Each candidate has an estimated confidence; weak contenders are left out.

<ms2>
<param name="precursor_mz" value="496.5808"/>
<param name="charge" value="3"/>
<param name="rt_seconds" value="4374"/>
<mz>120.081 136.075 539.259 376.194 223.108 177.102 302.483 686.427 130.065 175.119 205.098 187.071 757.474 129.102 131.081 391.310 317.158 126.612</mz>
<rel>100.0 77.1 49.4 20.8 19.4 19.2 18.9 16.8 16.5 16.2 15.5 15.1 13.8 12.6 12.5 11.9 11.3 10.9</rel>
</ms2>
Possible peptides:
- GFVFQAGEIYGGSR: 90%
Modifications: none; Calculated monoisotopic mass: 1486.7205 Da; Error: +0.1 ppm; Matched intensity: 68%; Bond coverage: 4 of 13; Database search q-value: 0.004
Annotation:
120.08	immonium F
136.08	immonium Y
175.12	y1
177.10	a2
187.07	GE internal
205.10	b2
376.19	y4
539.26	y5

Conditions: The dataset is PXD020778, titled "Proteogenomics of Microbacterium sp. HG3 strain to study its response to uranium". Sample: Microbacterium sp. The protease here was trypsin. Acquired on Q Exactive HF.